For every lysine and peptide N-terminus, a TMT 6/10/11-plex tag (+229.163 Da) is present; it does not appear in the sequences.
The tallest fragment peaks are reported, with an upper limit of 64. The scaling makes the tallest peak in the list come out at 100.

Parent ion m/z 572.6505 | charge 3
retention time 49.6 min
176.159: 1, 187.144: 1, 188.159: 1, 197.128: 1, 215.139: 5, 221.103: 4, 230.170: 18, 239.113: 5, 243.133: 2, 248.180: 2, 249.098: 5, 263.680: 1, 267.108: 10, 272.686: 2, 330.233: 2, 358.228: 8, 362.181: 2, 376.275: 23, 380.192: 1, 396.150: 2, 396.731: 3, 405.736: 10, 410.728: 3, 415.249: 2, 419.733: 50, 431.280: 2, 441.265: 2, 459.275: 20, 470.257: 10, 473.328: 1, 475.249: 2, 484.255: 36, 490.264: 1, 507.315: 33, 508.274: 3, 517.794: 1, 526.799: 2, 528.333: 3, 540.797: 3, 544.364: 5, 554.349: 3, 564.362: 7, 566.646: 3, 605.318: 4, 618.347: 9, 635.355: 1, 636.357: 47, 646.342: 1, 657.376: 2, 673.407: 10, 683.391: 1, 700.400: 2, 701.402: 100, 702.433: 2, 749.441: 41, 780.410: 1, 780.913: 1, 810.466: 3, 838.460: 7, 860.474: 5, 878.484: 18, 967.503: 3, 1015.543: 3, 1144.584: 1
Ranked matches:
#1 QTIEHEIEMK (0.99)
PTMs: only the fixed ones
Intensity explained: 89%
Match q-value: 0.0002
Source protein: ATPase family AAA domain-containing protein 3A homolog (bor, Q9VEX6)
Protein's organism: Drosophila melanogaster
Annotated peaks: 187.144 int TI-CO, 197.128 int TI-H2O, 215.139 int TI, 230.170 cleaved tag, 239.113 int EH-CO, 243.133 int IE, 249.098 int EH-H2O, 267.108 int EH, 330.233 a1+, 358.228 b1+, 362.181 int IEH-H2O, 376.275 y1+, 380.192 int IEH, 396.150 int EHE, 410.728 b5-H2O++, 419.733 b5++, 431.280 a2+, 441.265 b2-H2O+, 459.275 b2+, 475.249 b6-H2O++, 484.255 b6++, 507.315 y2+, 508.274 y6++, 540.797 b7++, 544.364 a3+, 554.349 b3-H2O+, 566.646 p-H2O+++, 605.318 b8++, 618.347 y3-H2O+, 636.357 y3+, 673.407 a4+, 683.391 b4-H2O+, 701.402 b4+, 749.441 y4+, 810.466 a5+, 838.460 b5+, 860.474 y5-H2O+, 878.484 y5+, 967.503 b6+, 1015.543 y6+, 1144.584 y7+

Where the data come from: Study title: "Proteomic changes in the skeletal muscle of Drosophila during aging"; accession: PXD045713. The material is from Drosophila melanogaster. The sample: run type: fraction series; strain: w1118; material: thorax (skeletal muscle), male; mixed conditions: age 1 week and 8 weeks; fraction: 5. The protease used was trypsin. Fragmentation was carried out by HCD, with Orbitrap Fusion as the instrument.